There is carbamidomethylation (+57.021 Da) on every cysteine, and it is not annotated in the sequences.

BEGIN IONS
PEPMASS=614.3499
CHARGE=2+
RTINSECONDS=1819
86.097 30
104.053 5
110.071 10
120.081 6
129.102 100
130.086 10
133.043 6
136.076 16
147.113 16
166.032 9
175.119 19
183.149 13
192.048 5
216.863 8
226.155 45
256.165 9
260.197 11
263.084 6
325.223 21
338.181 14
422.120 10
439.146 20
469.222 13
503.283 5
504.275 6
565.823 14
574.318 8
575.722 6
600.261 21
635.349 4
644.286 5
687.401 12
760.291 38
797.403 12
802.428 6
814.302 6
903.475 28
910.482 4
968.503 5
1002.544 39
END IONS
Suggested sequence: PKVTDIANELK [99%]
Chemical formula: C54H94N14O18 | Precursor error: -1.5 ppm | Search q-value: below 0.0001 | Neutral mass: 1226.685 Da | Residues the ladder does not order: N8-E9
Identified fragments: imm L/I (86.097), y1-H2O (129.102), y1-NH3 (130.086), y1 (147.113), b2 (226.155), y2 (260.197), b3 (325.223), y4 (503.283), y10++ (565.823), y5 (574.318), y6 (687.401), y7 (802.428), y8 (903.475), b9 (968.503), y9 (1002.544)

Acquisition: This one is from Giardia duodenalis assemblage B. Sample details: strain: WBC6; material: trophozoites; genotype: wild type (untransfected); medium: modified TYI-S-33. Proteolysis: trypsin. Peptides were fragmented with HCD and the spectra were recorded on Q Exactive HF.